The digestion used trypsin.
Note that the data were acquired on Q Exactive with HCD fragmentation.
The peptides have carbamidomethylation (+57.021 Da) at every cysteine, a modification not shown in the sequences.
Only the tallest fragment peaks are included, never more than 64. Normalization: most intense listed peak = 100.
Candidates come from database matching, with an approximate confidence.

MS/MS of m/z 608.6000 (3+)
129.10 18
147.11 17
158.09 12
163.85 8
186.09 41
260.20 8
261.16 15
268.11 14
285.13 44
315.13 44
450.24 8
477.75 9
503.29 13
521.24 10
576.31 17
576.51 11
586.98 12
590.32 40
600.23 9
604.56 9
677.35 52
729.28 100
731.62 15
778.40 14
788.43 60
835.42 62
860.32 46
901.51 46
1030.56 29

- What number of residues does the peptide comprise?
  15 residues.

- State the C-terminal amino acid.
  Lysine (K).

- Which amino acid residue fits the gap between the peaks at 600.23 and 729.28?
  The observed gap, 129.05, agrees with the residue mass of glutamate (E), 129.04.

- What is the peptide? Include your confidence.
  FHADEEMEGTSSK(gg)NK
Posterior probability: 0.99

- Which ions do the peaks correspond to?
  129.10 -> y1-H2O, 147.11 -> y1, 261.16 -> y2, 285.13 -> b2, 503.29 -> y3, 590.32 -> y4, 600.23 -> b5, 677.35 -> y5, 729.28 -> b6, 778.40 -> y6, 835.42 -> y7, 860.32 -> b7

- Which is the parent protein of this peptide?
  Phosphatidylinositol 3,4,5-trisphosphate-dependent Rac exchanger 1 protein (Prex1, Q69ZK0), residues 590 to 604.

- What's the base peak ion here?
  The peak at m/z 729.28 is the ion b6, which here means the first 6 residues (FHADEE), charge 1+.

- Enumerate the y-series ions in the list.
  y1, y2, y3, y4, y5, y6 and y7.